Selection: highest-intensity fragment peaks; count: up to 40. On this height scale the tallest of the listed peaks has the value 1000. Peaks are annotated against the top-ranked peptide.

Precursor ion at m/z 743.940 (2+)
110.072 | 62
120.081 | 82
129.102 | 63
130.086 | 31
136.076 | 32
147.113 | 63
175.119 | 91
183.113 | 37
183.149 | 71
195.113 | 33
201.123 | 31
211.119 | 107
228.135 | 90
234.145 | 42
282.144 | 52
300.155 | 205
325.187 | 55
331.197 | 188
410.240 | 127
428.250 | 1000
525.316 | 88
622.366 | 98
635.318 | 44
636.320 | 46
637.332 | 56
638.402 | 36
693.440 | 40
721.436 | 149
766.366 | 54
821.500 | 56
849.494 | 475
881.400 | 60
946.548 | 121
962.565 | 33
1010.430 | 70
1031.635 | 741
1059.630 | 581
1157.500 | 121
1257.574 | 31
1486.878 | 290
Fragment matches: 147.113: y1; 234.145: y2; 331.197: y3; 428.250: y4; 962.565: y9; 525.316: b5; 622.366: b6; 721.436: b7; 849.494: b8; 946.548: b9; 1059.630: b10; 129.102: y1-18; 130.086: y1-17; 410.240: y4-18; 211.119: b2-17; 693.440: a7; 821.500: a8; 1031.635: a10; 1486.878: precursor; 183.113: internal SL-18; 195.113: internal PP; 201.123: internal SL; 228.135: internal VQ; 282.144: internal PPS; 325.187: internal PVQ
Top hit: ARPSLPVQPLPPSK
Match confidence: 0.99
Cleavages seen: 9 of 13
Measured neutral mass: 1485.865 Da
Order taken from the database: A1-L5

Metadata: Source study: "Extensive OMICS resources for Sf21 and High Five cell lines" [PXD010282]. Species in the dataset: Spodoptera frugiperda and Trichoplusia ni. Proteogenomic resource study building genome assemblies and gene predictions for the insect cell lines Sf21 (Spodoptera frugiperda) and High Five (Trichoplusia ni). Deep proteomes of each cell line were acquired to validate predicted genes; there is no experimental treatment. Sample conditions: strain: Sf21; material: cells; extract: tryptic peptides, high pH reversed-phase prefractionated; method: MaxQuant Andromeda peak list, HCD FTMS. The protease used was trypsin. Where isotope peaks gave a fragment's charge, it was converted to its singly charged m/z.